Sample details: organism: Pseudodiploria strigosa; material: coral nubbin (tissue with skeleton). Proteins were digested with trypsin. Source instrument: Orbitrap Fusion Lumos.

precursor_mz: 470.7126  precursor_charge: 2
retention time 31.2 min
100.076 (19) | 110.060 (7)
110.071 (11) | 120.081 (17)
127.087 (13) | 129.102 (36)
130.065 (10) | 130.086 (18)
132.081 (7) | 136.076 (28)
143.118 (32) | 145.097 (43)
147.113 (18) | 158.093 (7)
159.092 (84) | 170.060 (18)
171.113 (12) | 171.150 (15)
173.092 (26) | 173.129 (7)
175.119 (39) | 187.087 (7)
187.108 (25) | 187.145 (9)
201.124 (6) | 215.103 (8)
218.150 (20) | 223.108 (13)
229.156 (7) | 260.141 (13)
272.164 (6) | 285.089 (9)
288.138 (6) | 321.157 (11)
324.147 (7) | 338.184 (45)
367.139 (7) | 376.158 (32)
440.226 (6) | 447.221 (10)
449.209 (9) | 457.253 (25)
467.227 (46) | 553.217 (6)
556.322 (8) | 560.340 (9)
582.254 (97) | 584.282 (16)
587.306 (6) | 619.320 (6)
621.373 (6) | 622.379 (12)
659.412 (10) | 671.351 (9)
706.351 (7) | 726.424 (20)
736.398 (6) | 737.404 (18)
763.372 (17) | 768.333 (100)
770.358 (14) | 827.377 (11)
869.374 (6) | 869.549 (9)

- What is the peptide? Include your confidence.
  ATWDEYR
Estimated probability: 99%
Other possibilities: none found

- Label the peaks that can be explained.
  175.12 = y1 | 338.18 = y2 | 467.23 = y3 | 582.25 = y4 | 768.33 = y5 | 869.37 = y6 | 173.09 = b2 | 158.09 = y1-17 | 321.16 = y2-17 | 376.16 = y5-17^2+ | 145.10 = a2 | 136.08 = imm(Y) | 159.09 = imm(W)

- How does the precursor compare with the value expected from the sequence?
  Taking 470.7116 as the calculated m/z, the error equals +2.1 ppm.

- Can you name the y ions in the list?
  y1, y2, y3, y4, y5 and y6.

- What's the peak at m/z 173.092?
  The ion observed at m/z 173.092 is b2. It represents the first 2 residues (AT), charge 1+.

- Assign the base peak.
  Assignment for m/z 768.333: y5, i.e. the last 5 residues (WDEYR), charge 1+.